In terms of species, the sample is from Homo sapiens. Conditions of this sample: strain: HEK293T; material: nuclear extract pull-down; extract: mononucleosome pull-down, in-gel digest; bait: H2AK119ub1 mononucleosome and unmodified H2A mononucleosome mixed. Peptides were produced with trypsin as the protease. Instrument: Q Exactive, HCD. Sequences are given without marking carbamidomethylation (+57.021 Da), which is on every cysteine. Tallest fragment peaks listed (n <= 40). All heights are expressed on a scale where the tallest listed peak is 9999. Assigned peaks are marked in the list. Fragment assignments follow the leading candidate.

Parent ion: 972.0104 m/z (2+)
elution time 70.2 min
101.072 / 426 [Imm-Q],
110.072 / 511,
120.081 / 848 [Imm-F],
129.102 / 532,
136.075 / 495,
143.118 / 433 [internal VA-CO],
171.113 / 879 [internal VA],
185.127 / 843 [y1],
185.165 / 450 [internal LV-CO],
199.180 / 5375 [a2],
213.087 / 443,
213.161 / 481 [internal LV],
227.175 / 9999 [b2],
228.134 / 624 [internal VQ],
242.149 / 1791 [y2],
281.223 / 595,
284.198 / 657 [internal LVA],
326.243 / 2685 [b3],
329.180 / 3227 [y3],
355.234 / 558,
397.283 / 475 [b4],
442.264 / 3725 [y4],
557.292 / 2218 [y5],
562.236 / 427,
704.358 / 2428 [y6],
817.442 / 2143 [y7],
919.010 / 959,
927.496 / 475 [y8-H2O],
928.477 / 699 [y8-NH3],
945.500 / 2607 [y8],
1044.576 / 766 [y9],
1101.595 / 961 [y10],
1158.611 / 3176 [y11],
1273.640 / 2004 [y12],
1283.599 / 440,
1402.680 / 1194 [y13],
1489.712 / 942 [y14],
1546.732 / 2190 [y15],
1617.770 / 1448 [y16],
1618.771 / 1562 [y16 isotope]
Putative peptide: LLVAGSEDGGVQLFDISGR[Label:13C(6)15N(4)] 99%
PTMs: a heavy SILAC label on R19 | Matched intensity: 92% | Species: Homo sapiens | Neutral mass: 1942.006 Da | Order not fixed by the main ion series: none